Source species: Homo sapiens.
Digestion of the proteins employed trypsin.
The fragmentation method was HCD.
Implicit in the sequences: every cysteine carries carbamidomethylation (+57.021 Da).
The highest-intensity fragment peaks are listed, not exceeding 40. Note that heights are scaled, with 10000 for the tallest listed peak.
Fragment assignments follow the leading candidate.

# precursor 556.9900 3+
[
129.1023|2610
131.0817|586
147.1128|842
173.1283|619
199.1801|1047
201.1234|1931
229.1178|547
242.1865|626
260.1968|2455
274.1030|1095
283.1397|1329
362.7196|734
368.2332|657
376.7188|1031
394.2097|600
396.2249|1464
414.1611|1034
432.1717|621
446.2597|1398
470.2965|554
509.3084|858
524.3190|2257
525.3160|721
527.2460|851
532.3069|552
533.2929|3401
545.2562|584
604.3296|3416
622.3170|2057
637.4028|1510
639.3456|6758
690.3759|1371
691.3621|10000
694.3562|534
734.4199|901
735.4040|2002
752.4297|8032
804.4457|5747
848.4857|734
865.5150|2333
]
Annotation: y1 at 147.1128, y2 at 260.1968, y4 at 446.2597, y5 at 533.2929, y6 at 604.3296, y7 at 691.3621, y8 at 804.4457, b2 at 229.1178, b6 at 639.3456, b7 at 752.4297, b7²⁺ at 376.7188, b8 at 865.5150, y1-H2O at 129.1023, y2-H2O at 242.1865, y8-NH3²⁺ at 394.2097, b6-NH3 at 622.3170, b7-H2O at 734.4199, b7-NH3 at 735.4040, b8-NH3 at 848.4857, a2 at 201.1234, int(SGQ[+0.9840]) at 274.1030, int(PAN) at 283.1397, int(PANL) at 396.2249, int(PANLL) at 509.3084
ID: DLKPANLLISASGQ[+0.9840]LK 99%
Molecular formula: C74H129N19O24
Monoisotopic mass: 1667.9458 Da
Precursor mass error: +1.4 ppm
Matched intensity: 81%
Bonds covered: 10 of 15